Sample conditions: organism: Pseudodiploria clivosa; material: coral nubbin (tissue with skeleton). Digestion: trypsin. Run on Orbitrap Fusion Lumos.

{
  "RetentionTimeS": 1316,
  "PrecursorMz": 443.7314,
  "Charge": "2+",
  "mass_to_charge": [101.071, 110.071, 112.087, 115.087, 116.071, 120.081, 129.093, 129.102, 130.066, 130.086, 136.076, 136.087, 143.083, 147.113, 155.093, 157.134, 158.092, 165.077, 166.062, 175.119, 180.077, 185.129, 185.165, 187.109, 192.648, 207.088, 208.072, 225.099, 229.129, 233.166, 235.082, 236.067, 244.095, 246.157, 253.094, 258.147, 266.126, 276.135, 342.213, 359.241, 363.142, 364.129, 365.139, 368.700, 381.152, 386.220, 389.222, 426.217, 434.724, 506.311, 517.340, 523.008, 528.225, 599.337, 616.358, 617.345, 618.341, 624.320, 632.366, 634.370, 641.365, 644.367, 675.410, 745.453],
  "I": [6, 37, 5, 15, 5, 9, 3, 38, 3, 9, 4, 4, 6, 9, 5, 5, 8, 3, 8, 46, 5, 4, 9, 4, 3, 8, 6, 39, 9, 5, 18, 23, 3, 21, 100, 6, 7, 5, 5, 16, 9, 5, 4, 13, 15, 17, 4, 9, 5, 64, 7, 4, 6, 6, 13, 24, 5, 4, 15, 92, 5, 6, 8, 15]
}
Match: DHQFIAR (confidence 0.99)
Mods: none | Calculated monoisotopic mass: 885.4457 Da | Mass error: +2.9 ppm | Bonds covered: 6 of 6 | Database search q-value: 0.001 | Observed mass: 885.448 Da | Order not fixed by the main ion series: none
Assigned peaks: imm Q at 101.071 | imm H at 110.071 | imm R-NH3 at 112.087 | imm F at 120.081 | internal IA-CO at 157.134 | y1-NH3 at 158.092 | y1 at 175.119 | internal IA at 185.129 | a2 at 225.099 | y2-NH3 at 229.129 | b2-H2O at 235.082 | y2 at 246.157 | b2 at 253.094 | internal HQ at 266.126 | internal QF at 276.135 | y3-NH3 at 342.213 | y3 at 359.241 | b3-H2O at 363.142 | b3-NH3 at 364.129 | b3 at 381.152 | y6++ at 386.220 | internal QFI at 389.222 | p-H2O++ at 434.724 | y4 at 506.311 | b4 at 528.225 | y5-NH3 at 617.345 | y5 at 634.370